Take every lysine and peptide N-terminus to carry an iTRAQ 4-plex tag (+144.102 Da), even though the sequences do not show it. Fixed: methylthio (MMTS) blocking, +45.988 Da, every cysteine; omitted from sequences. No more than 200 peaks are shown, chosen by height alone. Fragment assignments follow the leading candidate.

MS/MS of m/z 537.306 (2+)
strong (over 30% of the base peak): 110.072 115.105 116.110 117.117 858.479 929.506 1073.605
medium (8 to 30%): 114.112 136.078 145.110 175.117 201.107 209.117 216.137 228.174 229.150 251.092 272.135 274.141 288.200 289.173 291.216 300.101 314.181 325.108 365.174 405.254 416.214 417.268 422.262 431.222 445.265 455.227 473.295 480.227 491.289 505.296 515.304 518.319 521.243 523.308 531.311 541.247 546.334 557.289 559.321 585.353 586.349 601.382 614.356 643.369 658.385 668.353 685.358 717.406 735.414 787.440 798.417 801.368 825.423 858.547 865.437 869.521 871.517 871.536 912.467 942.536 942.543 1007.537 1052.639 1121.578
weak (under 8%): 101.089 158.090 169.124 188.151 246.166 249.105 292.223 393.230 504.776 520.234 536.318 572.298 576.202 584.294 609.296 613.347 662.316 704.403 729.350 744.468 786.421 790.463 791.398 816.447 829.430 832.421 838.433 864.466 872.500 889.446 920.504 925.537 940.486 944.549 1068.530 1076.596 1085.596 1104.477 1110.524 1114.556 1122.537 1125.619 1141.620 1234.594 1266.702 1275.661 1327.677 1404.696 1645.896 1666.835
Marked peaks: 114.112: tag reporter, 115.105: tag reporter, 116.110: tag reporter, 117.117: tag reporter, 145.110: cleaved tag, 158.090: y1-NH3+, 175.117: y1+, 188.151: a1+, 288.200: y2+, 515.304: b4+, 559.321: y5+, 658.385: y6+, 786.421: b7+, 787.440: y7+, 858.479: y8+
Leading candidate: AAEVAAELR (fairly high, 90%)
Mods: only the fixed ones
Molecular formula: C43[13C]3H80N13[15N]O15
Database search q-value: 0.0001
Protein: UDP-N-acetylglucosamine 3-dehydrogenase (gnnA, B7JA34)
Organism: Acidithiobacillus ferrooxidans
Precursor neutral mass: 1072.597 Da
Order taken from the database: A5-E7

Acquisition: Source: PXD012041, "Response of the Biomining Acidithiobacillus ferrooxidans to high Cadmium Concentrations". The sample under study is from Acidithiobacillus ferrooxidans ATCC 53993. Peptides were generated by digestion with trypsin. Which instrument? TripleTOF 5600.